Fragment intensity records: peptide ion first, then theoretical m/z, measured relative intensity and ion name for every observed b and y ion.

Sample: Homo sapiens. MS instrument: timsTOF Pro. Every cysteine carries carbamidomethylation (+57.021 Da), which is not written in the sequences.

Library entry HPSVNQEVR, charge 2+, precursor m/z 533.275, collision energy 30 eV
403.2299	88	y3
645.3315	48	y5
744.3999	100	y6
831.4319	46	y7
928.4847	34	y8

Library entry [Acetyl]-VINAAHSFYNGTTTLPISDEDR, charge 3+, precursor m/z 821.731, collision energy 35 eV
440.2504	63	b4
709.8416	97	y13(2+)
734.3315	50	y6
760.3624	75	b14(2+)
816.9045	92	b15(2+)
831.3843	51	y7
882.4468	100	b8
944.4683	66	y8
1146.5637	26	y10

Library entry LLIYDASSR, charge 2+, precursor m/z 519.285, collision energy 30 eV
227.1754	21	b2
340.2595	12	b3
420.2201	45	y4
535.2471	57	y5
618.3497	14	b5
698.3104	100	y6
811.3945	92	y7
924.4785	24	y8

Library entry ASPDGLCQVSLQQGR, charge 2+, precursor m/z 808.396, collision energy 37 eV
232.1404	45	y2
360.1990	39	y3
428.1776	36	b5
488.2576	47	y4
541.2617	51	b6
601.3416	39	y5
688.3737	95	y6
701.2923	50	b7
787.4421	95	y7
829.3509	44	b8
915.5007	58	y8
928.4193	20	b9
1015.4513	27	b10
1075.5312	100	y9
1128.5354	12	b11
1188.6154	32	y10
1245.6368	29	y11
1256.5940	29	b12
1360.6638	24	y12
1457.7166	33	y13

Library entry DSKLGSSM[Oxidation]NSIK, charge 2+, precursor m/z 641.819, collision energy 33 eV
331.1612	66	b3
501.2667	47	b5
695.3392	44	y6
782.3713	82	y7
822.3662	15	b8
839.3928	44	y8
952.4768	100	y9

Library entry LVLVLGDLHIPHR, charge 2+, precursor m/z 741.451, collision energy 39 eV
213.1598	48	b2
326.2438	52	b3
409.2306	68	y3
425.3122	41	b4
522.3147	100	y4
538.3963	35	b5
595.4178	29	b6
659.3736	31	y5
772.4576	33	y6
823.5287	48	b8
887.4846	46	y7
944.5061	24	y8
960.5877	43	b9
1057.5901	34	y9
1073.6718	31	b10

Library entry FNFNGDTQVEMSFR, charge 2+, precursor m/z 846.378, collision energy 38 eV
262.1186	47	b2
322.1874	61	y2
409.1870	76	b3
523.2300	58	b4
540.2599	70	y4
669.3025	51	y5
695.2784	42	b6
768.3709	86	y6
796.3260	42	b7
896.4294	61	y7
924.3846	39	b8
997.4772	44	y8
1023.4531	73	b9
1112.5040	68	y9
1152.4956	17	b10
1169.5255	100	y10
1283.5361	82	b11
1283.5685	63	y11

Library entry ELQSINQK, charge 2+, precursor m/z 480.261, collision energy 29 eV
275.1714	78	y2
389.2143	100	y3
502.2984	9	y4
571.3086	59	b5
589.3304	56	y5
717.3890	73	y6
830.4730	65	y7

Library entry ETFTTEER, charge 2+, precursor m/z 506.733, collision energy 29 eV
304.1616	59	y2
433.2041	40	y3
534.2518	54	y4
635.2995	100	y5
782.3679	39	y6
883.4156	26	y7

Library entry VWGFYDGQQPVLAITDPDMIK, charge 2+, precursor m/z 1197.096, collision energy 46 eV
391.2374	55	y3
490.2449	62	b4
603.3171	45	y5
768.3351	85	b6
932.4758	22	y8
1003.5129	100	y9
1081.4738	22	b9
1312.7181	41	y12
1574.8002	19	b14